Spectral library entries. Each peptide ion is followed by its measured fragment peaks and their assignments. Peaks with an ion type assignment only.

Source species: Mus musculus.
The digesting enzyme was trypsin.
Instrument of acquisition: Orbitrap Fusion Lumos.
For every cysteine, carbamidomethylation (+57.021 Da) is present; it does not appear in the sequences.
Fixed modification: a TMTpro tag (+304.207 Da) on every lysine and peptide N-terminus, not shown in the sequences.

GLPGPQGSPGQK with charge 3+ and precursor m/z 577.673
(155.081,92) [PG internal] (198.123,22) [PQ-CO internal] (226.118,163) [PQ internal] (283.139,128) [GPQ internal] (305.214,171) [cleaved tag]
(362.235,393) [b1] (370.171,26) [PQGS internal] (380.192,115) [PGPQ internal] (437.214,34) [PGPQG internal] (447.324,272) [a2]
(451.319,475) [y1] (475.319,1000) [b2] (524.245,27) [PGPQGS internal] (562.351,85) [y2-NH3] (572.372,38) [b3]
(579.378,118) [y2] (601.399,40) [a4] (619.372,62) [y3-NH3] (629.393,860) [b4] (636.399,358) [y3]
(716.425,61) [y4-NH3] (733.451,609) [y4] (854.503,33) [b6] (877.505,42) [y6] (911.525,83) [b7]
Match confidence: 99%

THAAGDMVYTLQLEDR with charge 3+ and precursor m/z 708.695
(110.071,113) [imm(H)] (136.075,77) [imm(Y)] (158.092,16) [y1-NH3] (175.119,153) [y1] (187.144,24) [TL-CO internal]
(215.139,19) [TL internal] (242.149,34) [LQ internal] (244.092,15) [AGD internal] (263.158,23) [b2-H2O 2+] (290.145,60) [y2]
(305.214,65) [cleaved tag] (315.129,18) [AAGD internal] (406.262,148) [b1] (419.188,22) [y3] (515.325,226) [a2]
(532.272,29) [y4] (543.320,463) [b2] (544.280,25) [b8 2+] (614.357,214) [b3] (642.319,17) [y5-H2O]
(643.304,25) [y5-NH3] (660.330,44) [y5] (685.393,103) [b4] (742.415,60) [b5] (773.415,88) [y6]
(857.442,1000) [b6] (874.461,138) [y7] (988.483,93) [b7] (1019.511,27) [y8-H2O] (1037.524,243) [y8]
(1136.593,86) [y9] (1267.635,27) [y10] (1333.653,16) [b10-H2O] (1439.677,38) [y12]
Match confidence: 99%